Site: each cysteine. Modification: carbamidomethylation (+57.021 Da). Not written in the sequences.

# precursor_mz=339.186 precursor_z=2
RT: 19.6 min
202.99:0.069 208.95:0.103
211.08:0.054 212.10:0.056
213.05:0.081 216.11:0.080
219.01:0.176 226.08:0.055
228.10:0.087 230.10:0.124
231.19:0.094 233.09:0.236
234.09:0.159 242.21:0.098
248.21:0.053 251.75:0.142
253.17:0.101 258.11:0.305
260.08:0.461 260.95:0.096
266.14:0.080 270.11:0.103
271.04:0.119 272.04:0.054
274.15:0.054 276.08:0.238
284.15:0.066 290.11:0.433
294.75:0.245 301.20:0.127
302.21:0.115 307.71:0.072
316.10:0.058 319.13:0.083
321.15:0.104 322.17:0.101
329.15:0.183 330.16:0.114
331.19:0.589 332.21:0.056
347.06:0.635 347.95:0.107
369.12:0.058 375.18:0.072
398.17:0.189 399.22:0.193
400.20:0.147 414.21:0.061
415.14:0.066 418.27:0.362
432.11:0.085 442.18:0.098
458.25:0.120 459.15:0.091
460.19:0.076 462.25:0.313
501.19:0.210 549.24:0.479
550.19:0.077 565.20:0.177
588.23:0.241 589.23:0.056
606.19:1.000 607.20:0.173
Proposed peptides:
1. AGSMAIK 98%
Chemical formula: C28H52N8O9S; Calculated monoisotopic mass: 676.3578 Da; Backbone bonds with an ion: 5 of 6; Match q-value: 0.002; Species: Bacillus subtilis; Observed mass: 676.357 Da; Stretches of unproven order: I6-K7
Identified fragments: 216.11 -> b(3); 260.08 -> y(2); 331.19 -> y(3); 347.06 -> b(4); 418.27 -> b(5); 462.25 -> y(4); 549.24 -> y(5); 550.19 -> y(5) M+1; 588.23 -> y(6)-H2O; 606.19 -> y(6); 607.20 -> y(6) M+1

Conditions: Sample source (organism): Bacillus subtilis subsp. subtilis NCIB 3610 = ATCC 6051 = DSM 10. Recorded for this sample: strain: NCIB 3610; material: pellicle biofilm cells; time: 28 h. Digestion of the proteins employed trypsin. Fragmentation was carried out by HCD. The fragment scans are low resolution (about ±0.5 m/z).